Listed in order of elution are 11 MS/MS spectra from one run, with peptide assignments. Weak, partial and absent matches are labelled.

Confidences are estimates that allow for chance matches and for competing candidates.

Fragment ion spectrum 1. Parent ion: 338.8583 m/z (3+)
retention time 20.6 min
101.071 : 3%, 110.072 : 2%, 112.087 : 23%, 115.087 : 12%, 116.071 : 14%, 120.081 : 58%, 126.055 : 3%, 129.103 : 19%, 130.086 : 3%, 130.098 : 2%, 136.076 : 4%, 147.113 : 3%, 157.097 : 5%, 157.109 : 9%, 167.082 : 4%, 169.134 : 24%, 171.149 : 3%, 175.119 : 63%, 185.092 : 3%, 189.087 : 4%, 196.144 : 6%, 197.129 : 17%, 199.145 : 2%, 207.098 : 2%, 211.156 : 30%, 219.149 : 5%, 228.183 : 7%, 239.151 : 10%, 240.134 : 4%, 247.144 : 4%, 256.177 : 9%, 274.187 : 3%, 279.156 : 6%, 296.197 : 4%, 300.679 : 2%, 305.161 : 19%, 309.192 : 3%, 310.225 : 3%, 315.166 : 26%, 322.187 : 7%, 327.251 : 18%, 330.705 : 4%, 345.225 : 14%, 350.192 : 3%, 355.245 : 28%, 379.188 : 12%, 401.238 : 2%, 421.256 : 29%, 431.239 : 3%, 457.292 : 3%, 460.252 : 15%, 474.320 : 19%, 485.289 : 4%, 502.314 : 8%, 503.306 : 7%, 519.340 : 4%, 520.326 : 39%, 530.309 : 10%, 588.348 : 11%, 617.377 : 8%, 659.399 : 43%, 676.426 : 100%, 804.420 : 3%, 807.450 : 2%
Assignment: IPSEKDAVR (90%)
Molecular formula: C43H75N13O15 | Order not fixed by the main ion series: I1-P2, S3-E4
Ions assigned: imm R-17 = 112.087; y1-18 = 157.109; y1 = 175.119; y2-18 = 256.177; y2 = 274.187; y3 = 345.225; y6-18^2 = 350.192; y4 = 460.252; y5 = 588.348; y7 = 804.420

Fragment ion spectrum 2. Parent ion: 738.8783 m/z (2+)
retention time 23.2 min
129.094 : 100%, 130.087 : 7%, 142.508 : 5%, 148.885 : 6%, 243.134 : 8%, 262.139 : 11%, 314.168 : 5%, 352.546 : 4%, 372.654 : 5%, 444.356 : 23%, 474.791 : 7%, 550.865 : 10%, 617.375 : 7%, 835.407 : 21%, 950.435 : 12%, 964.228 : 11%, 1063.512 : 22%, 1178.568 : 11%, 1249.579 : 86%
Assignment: VKADIDTDRMNAK (90%)
Molecular formula: C60H105N19O22S | Order not fixed by the main ion series: V1-K2, A3-D4, T7-K13
Ions assigned: y1-17 = 130.087; y7 = 835.407; y8 = 950.435; y9 = 1063.512; y11 = 1249.579

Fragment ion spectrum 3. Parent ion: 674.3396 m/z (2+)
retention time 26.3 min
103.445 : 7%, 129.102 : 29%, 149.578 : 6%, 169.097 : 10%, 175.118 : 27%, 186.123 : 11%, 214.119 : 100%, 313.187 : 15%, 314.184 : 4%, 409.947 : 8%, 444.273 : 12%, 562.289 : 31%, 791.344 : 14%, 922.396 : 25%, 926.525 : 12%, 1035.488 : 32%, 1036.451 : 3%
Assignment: VNVIMNDGKSDR (90%)
Molecular formula: C54H94N18O20S | Order not fixed by the main ion series: V1-N2, M5-D7, G8-D11
Ions assigned: y1 = 175.118; a2 = 186.123; b2 = 214.119; b3 = 313.187; y5 = 562.289; y8 = 922.396; y9 = 1035.488

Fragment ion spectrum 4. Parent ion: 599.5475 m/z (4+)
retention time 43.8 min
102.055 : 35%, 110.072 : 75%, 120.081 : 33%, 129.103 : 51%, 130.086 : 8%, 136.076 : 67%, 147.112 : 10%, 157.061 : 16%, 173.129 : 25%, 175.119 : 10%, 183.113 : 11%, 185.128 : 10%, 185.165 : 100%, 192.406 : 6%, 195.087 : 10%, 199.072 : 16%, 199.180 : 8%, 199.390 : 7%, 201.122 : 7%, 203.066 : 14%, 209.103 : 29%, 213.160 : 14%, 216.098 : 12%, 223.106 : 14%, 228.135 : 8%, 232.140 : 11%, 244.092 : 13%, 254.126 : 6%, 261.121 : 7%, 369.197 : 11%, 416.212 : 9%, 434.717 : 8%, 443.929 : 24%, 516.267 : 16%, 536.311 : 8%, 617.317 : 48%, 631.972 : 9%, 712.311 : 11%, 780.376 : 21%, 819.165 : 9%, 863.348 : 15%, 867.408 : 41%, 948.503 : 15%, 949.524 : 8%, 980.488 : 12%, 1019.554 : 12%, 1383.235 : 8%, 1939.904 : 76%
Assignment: VLNESENRLSGSELSYTFHGR (99%)
Molecular formula: C102H159N31O36 | Order not fixed by the main ion series: V1-L2, N3-E4, S5-E13
Ions assigned: imm E = 102.055; imm H = 110.072; imm F = 120.081; imm Y = 136.076; internal LS-28 = 173.129; y1 = 175.119; internal LS-18 = 183.113; a2 = 185.165; internal HG = 195.087; internal LS = 201.122; b2 = 213.160; internal NE-28 = 216.098; internal LN = 228.135; y2 = 232.140; internal NE = 244.092; y3 = 369.197; y4 = 516.267; y5 = 617.317; y6 = 780.376; y7 = 867.408; y8 = 980.488; y17 = 1939.904

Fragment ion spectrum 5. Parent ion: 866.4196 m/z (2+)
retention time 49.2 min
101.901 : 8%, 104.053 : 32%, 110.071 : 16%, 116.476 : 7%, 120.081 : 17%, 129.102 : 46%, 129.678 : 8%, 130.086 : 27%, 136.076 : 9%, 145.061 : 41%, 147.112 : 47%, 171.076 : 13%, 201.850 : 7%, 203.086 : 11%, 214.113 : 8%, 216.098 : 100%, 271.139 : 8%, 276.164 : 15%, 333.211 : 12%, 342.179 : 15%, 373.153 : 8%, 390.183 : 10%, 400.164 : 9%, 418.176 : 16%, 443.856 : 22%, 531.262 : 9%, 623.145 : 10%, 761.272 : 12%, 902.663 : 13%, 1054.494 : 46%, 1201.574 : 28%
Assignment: SGAMALFGEKYEDSVK (90%)
Molecular formula: C76H118N18O26S | Order not fixed by the main ion series: S1-G2, M4-A5, F7-D13, S14-V15
Ions assigned: imm M = 104.053; imm F = 120.081; y1-18 = 129.102; y1-17 = 130.086; imm Y = 136.076; b2 = 145.061; y1 = 147.112; internal AM = 203.086; b3 = 216.098; y3 = 333.211; a5 = 390.183; b5-18 = 400.164; b5 = 418.176; b6 = 531.262; y10 = 1201.574

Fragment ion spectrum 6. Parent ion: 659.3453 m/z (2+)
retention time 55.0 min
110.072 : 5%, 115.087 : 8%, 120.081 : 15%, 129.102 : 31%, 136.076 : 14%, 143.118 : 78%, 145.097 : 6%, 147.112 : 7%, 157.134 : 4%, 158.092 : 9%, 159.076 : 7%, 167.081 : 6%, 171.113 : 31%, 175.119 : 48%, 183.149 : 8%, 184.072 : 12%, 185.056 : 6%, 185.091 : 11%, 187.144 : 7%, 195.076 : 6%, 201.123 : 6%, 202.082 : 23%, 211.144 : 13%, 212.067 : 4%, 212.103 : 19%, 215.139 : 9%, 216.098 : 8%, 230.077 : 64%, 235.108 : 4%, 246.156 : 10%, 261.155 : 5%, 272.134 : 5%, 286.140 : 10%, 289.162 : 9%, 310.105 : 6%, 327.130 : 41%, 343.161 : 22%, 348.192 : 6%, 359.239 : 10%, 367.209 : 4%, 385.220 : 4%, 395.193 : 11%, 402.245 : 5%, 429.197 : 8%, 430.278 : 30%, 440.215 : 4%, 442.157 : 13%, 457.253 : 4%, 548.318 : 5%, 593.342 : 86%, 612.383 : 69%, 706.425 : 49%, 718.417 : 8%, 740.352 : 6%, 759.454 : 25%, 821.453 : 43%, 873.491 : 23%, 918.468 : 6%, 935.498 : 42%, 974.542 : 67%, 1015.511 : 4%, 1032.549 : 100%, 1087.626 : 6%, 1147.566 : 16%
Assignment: AVDPNDIYALAR (99%)
Molecular formula: C58H92N16O19 | Order not fixed by the main ion series: A1-V2
Ions assigned: imm Y = 136.076; a2 = 143.118; y1-17 = 158.092; b2 = 171.113; y1 = 175.119; internal PN = 212.103; internal YA = 235.108; y2 = 246.156; b3 = 286.140; internal DPN = 327.130; internal IYA = 348.192; y3 = 359.239; y4 = 430.278; internal PNDI = 440.215; internal DPND = 442.157; y5 = 593.342; y6 = 706.425; y7 = 821.453; y8-17 = 918.468; y8 = 935.498; y9 = 1032.549; y10 = 1147.566
Probably co-isolated: NDITNFPIINR [z=2] - b2 = 230.077; y2 = 289.162; b3 = 343.161; y3 = 402.245; y5 = 612.383; y6 = 759.454; y7 = 873.491; y8 = 974.542; y9 = 1087.626

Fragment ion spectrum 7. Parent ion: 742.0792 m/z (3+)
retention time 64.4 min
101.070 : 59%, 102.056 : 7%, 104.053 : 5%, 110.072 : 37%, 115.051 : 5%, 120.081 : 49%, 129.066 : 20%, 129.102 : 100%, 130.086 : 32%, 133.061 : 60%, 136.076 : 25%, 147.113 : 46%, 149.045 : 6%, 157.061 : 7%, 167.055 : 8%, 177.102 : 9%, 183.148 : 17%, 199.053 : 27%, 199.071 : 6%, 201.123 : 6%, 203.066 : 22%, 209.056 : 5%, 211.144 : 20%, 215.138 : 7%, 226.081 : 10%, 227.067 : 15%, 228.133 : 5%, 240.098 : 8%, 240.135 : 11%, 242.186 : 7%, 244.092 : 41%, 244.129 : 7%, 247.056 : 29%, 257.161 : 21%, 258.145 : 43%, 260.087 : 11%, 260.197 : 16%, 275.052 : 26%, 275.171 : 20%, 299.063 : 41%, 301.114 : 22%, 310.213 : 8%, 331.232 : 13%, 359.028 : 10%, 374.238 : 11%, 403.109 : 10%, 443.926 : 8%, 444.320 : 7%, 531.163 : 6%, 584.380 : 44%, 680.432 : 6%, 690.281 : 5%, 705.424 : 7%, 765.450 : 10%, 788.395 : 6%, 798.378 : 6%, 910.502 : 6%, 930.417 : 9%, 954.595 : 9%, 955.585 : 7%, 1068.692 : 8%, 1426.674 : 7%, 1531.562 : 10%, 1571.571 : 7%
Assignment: DQGASDKIDQVLKEIPLVQK (90%)
Molecular formula: C97H166N26O33 | Order not fixed by the main ion series: D1-Q2, A4-I8, Q10-L12, K13-I15, P16-L17
Ions assigned: imm Q = 101.070; imm E = 102.056; y1-18 = 129.102; y1-17 = 130.086; y1 = 147.113; b2-18 = 226.081; b2-17 = 227.067; b2 = 244.092; y2-18 = 257.161; y2-17 = 258.145; y2 = 275.171; b3 = 301.114; internal PLV = 310.213; y3 = 374.238; y5 = 584.380; y6-17 = 680.432; y12^2 = 705.424; b9 = 930.417; y8 = 954.595

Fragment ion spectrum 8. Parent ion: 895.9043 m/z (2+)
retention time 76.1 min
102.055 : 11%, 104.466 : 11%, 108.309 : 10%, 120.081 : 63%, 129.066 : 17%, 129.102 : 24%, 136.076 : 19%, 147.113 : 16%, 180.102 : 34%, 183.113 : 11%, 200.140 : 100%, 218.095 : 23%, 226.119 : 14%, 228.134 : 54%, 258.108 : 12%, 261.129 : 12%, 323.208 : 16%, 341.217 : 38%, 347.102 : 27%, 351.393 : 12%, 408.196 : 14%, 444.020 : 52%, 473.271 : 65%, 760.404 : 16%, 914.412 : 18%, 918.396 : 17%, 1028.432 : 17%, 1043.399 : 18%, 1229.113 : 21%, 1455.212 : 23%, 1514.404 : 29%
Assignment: NLLM[+15.9949]FIC[+57.0215]DAYEEEK (90%)
Molecular formula: C78H119N17O27S2 | Order not fixed by the main ion series: N1-L2, M4-I6, C7-E13
Ions assigned: imm E = 102.055; imm F = 120.081; y1-18 = 129.102; imm Y = 136.076; y1 = 147.113; a2 = 200.140; b2 = 228.134; b3-18 = 323.208; b3 = 341.217; internal C[+57.0215]DA = 347.102; internal LM[+15.9949]F = 408.196; y8 = 1043.399

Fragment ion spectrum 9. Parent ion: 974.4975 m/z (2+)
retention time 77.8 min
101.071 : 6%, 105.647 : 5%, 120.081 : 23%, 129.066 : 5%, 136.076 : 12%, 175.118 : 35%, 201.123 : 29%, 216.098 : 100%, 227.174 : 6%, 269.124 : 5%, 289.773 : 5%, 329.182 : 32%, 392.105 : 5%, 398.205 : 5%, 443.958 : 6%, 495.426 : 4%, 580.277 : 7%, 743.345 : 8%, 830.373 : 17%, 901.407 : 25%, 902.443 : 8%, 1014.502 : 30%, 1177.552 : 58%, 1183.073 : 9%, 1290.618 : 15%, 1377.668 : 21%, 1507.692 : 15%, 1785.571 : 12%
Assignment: TNLLESLYIASYGNSFR (99%)
Molecular formula: C88H134N22O28 | Order not fixed by the main ion series: T1-N2, L4-E5, G13-F16
Ions assigned: imm F = 120.081; imm Y = 136.076; y1 = 175.118; internal SL = 201.123; b2 = 216.098; internal LL = 227.174; b3 = 329.182; y5 = 580.277; y6 = 743.345; y7 = 830.373; y8 = 901.407; y9 = 1014.502; y10 = 1177.552; y11 = 1290.618; y12 = 1377.668

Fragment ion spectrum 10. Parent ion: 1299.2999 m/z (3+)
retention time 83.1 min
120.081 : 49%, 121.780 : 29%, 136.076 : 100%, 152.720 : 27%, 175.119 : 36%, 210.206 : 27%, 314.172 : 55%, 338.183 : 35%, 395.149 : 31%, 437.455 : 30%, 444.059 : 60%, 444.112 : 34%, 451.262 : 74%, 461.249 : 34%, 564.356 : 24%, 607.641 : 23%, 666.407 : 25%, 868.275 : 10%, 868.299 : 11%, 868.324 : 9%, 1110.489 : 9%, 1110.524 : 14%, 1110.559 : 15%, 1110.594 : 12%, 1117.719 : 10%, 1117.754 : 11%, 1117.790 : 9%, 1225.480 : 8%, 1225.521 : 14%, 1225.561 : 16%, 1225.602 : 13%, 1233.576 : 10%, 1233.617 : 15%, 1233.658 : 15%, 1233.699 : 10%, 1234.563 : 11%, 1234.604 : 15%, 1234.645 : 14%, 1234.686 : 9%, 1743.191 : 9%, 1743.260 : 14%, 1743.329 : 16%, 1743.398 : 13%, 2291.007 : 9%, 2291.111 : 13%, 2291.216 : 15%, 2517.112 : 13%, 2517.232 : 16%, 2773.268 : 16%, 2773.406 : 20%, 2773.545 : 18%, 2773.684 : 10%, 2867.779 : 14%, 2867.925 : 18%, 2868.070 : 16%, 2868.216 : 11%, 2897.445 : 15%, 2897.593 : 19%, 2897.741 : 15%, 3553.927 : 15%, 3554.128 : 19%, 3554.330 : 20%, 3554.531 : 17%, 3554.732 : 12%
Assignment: IAEFTSEKDIVYFAELVGNSTENIDEDNSTILYR (60%)
Ions assigned: imm F = 120.081; imm Y = 136.076; y1 = 175.119; b3 = 314.172; y2 = 338.183; y3 = 451.262; y4 = 564.356; y9 = 1110.559; y10 = 1225.561; b11 = 1233.617

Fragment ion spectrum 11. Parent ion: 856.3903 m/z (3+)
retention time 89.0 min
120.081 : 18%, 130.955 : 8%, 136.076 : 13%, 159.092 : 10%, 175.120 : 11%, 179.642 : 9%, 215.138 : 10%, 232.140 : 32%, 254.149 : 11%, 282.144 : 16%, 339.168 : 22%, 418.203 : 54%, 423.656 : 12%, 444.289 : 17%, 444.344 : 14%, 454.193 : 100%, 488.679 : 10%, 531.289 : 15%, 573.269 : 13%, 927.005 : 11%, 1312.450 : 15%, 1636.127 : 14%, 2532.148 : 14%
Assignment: [-17.0265]-QGLGDFIGYSGPAGGDWDM[+15.9949]LIGEGR (90%)
Molecular formula: C113H163N29O38S | Order not fixed by the main ion series: Q1-L3, F6-L20, G22-E23
Ions assigned: imm F = 120.081; imm Y = 136.076; imm W = 159.092; y1 = 175.120; y2 = 232.140; a3 = 254.149; b3 = 282.144; b4 = 339.168; y4 = 418.203; b5 = 454.193; y5 = 531.289

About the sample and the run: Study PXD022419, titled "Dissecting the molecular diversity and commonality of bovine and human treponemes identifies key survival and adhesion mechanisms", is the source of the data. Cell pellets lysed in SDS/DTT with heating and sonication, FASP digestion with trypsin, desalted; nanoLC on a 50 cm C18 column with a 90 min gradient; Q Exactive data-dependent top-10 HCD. Conditions of this sample: material: cell pellet. Protein cleavage by trypsin. Measurements were performed with Q Exactive as the instrument.